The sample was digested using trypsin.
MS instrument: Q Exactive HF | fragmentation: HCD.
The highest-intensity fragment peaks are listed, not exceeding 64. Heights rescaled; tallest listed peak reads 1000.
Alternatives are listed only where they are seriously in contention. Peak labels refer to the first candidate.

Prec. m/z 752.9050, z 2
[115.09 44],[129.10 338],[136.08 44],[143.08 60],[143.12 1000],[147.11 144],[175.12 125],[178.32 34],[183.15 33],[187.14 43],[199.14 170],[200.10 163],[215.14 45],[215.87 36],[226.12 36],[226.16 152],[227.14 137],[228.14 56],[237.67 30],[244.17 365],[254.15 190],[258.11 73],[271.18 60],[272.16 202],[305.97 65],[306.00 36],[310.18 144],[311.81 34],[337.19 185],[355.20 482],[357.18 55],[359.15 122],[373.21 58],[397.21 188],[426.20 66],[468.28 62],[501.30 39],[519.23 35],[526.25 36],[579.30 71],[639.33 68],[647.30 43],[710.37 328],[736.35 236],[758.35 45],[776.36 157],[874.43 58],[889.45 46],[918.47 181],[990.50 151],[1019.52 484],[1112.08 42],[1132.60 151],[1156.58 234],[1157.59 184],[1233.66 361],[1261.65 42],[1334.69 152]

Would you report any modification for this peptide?
Yes. Modification entry: carbamidomethylation on the N-terminus and carbamidomethylation on C8.

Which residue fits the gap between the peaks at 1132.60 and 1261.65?
That is a gap of 129.05, so it matches glutamate (E) (residue mass 129.04).

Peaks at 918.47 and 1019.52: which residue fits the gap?
A residue mass of 101.05, that of threonine (T), matches the observed gap of 101.05.

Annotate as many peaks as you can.
y(1)-H2O 129.10
a(1) 143.12
y(1) 147.11
int. TI-CO 187.14
int. TI 215.14
y(2)-H2O 226.16
y(2)-NH3 227.14
y(2) 244.17
b(2)-H2O 254.15
b(2) 272.16
b(3)-H2O 355.20
b(3) 373.21
b(4)-H2O 468.28
y(4) 501.30
y(8) 918.47
y(9) 1019.52
b(10) 1132.60
y(11) 1233.66
b(11) 1261.65
y(12) 1334.69

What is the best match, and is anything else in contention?
(+57.02)-ITTITGSC(+57.02)IKEPK
Posterior probability: 85%

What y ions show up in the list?
y1, y2, y4, y8, y9, y11 and y12.